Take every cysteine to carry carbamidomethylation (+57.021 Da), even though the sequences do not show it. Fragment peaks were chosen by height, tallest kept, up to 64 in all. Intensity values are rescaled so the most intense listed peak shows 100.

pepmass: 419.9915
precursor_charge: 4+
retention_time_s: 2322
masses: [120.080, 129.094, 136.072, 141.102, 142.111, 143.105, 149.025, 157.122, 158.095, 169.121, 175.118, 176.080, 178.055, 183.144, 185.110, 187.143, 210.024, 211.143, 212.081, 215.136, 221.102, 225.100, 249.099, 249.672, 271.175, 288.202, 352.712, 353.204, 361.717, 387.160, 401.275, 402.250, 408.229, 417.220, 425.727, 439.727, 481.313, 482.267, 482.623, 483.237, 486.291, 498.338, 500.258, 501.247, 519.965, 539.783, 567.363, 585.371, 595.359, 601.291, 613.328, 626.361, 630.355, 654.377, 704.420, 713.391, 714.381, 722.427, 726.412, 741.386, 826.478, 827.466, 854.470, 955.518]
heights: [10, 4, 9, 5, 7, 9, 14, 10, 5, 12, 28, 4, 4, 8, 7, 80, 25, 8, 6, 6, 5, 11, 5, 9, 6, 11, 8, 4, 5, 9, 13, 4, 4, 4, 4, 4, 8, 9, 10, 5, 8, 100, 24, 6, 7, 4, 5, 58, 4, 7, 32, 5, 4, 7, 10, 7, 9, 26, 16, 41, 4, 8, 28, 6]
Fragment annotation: y1 +R 175.118, y2 +L 288.202, y4 +PL 498.338, y4++ 249.672, y5 +S 585.371, y6 +H 722.427, y6++ 361.717, b2 +TL 215.136, b5 +DRD 601.291, b6 +L 714.381, b7 +L 827.466, b8 +Q 955.518, y2-NH3 271.175, y4-NH3 481.313, y5-H2O 567.363, y6-H2O 704.420, y6-H2O++ 352.712, y6-NH3++ 353.204, a2 187.143, internal-PL 211.143, internal-DRD 387.160
Call: TLDRDLLQHSPLLR
Posterior probability: 99%
Mods: none; Monoisotopic mass: 1675.9370 Da; Precursor mass error: -0.0 ppm; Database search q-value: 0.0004; Organism: Mus musculus

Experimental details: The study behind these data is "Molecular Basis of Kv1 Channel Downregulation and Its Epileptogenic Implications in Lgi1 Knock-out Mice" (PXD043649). The sample was prepared from Mus musculus. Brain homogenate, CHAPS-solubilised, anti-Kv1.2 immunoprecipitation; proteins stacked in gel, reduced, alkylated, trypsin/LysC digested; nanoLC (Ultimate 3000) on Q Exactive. Sample conditions: extract: anti-Kv1.2 immunoprecipitate (CHAPS-solubilised). Protein digestion was performed with trypsin. The mass spectrometer used for acquisition was Q Exactive.